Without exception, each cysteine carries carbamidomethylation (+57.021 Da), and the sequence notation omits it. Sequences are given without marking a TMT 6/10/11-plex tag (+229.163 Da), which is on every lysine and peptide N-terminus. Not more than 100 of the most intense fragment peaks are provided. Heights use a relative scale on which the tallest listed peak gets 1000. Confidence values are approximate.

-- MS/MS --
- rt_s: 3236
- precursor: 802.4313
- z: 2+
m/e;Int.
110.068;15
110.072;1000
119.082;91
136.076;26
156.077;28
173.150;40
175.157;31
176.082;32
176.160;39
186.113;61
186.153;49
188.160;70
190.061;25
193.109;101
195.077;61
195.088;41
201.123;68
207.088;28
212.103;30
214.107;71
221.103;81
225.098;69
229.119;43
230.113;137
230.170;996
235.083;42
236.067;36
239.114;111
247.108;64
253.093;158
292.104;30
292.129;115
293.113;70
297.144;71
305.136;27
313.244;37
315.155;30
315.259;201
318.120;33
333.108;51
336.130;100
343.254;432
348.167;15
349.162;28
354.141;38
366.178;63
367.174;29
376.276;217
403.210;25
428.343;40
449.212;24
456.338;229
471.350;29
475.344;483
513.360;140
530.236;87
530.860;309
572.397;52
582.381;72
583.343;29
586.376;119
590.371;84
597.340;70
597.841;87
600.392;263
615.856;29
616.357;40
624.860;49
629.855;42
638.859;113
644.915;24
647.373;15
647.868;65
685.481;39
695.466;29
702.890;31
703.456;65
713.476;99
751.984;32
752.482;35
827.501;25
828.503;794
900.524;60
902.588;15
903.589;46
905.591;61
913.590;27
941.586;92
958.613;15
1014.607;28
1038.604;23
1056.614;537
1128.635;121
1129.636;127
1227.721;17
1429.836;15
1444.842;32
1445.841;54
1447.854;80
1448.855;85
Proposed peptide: LLGSIDIDHTQY - 50% / LLGSLDIDHTQY - 50%
Neutral mass: 1602.848 Da
Peak assignments, taking the likeliest candidate: H immonium at 110.07; Y immonium at 136.08; SI internal at 201.12; TQ-H2O internal at 212.10; HT-H2O internal at 221.10; DH-CO internal at 225.10; ID internal at 229.12; TQ internal at 230.11; cleaved tag at 230.17; HT internal at 239.11; DH internal at 253.09; y2-H2O at 292.13; y2-NH3 at 293.11; a1 at 315.26; DHT-H2O internal at 336.13; b1 at 343.25; HTQ-H2O internal at 349.16; DHT internal at 354.14; IDH internal at 366.18; HTQ internal at 367.17; a2 at 428.34; b2 at 456.34; b3 at 513.36; y4-H2O at 530.24; a4 at 572.40; b4-H2O at 582.38; b9++ at 597.34; b9++ 13C at 597.84; b4 at 600.39; b10-H2O++ at 638.86; b10++ at 647.87; a5 at 685.48; b5-H2O at 695.47; b11-H2O++ at 702.89; b5 at 713.48; b6 at 828.50; a7 at 913.59; b7 at 941.59; b8-H2O at 1038.60; b8 at 1056.61

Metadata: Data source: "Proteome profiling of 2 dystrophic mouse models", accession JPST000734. Derived from Mus musculus. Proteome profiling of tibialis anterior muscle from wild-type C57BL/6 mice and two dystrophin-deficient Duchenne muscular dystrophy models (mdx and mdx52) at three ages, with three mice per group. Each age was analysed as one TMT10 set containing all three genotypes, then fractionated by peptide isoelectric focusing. Proteolytic enzyme: trypsin. MS/MS on Q Exactive, fragmentation by HCD.